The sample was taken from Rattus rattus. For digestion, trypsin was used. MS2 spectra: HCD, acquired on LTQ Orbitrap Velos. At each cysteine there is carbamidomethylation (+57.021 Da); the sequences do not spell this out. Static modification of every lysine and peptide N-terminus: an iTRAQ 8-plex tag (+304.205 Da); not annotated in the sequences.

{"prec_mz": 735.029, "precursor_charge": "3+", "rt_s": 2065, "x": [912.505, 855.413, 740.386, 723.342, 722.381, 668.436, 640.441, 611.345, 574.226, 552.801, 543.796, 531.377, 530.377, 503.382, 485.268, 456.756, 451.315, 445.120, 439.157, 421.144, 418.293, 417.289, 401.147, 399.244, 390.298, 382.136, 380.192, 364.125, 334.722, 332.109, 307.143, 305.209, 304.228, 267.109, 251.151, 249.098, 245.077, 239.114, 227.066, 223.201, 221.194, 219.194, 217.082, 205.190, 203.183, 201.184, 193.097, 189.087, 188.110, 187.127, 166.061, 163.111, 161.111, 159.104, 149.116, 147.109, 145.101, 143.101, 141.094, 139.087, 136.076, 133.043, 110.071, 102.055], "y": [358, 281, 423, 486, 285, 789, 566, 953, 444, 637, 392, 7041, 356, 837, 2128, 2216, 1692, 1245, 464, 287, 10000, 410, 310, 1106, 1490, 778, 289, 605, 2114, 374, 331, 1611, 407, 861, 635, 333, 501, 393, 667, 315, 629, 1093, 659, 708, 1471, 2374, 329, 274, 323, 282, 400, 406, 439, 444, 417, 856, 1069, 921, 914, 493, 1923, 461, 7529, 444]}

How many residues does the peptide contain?
Number of residues: 13.

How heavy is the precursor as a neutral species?
By the relation M = (m/z − 1.00728) × 3, M is 2202.065 Da.

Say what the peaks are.
451.32 -> y1 +K, 611.35 -> y2 +C, 740.39 -> y3 +E, 855.41 -> y4 +D, 418.29 -> b1 +I, 531.38 -> b2 +I, 668.44 -> b3 +H, 334.72 -> b3++, 399.24 -> b4++ +E, 912.51 -> b5 +D, 456.76 -> b5++, 485.27 -> b6++ +G, 722.38 -> y3-H2O, 390.30 -> a1, 503.38 -> a2, 640.44 -> a3, 189.09 -> internal-SE-CO, 217.08 -> internal-SE, 227.07 -> internal-ED-H2O, 239.11 -> internal-HE-CO, 245.08 -> internal-ED, 249.10 -> internal-HE-H2O, 251.15 -> internal-IH, 267.11 -> internal-HE, 332.11 -> internal-SED, 364.13 -> internal-HED-H2O, 380.19 -> internal-IHE, 382.14 -> internal-HED, 439.16 -> internal-HEDG, 102.06 -> immonium E, 110.07 -> immonium H, 133.04 -> immonium C(cam), 136.08 -> immonium Y, 305.21 -> tag ion

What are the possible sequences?
IIHEDGYSEDECK - 99%

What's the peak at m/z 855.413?
m/z 855.413 is labelled y4, which refers to the last 4 residues (DECK), charge 1+.

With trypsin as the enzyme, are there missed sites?
The peptide contains none.

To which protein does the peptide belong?
Guanine nucleotide-binding protein G(i) subunit alpha-3 (Gnai3, P08753, Rattus norvegicus), residues 55 to 67.

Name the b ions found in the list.
b1, b2, b3, b4, b5 and b6.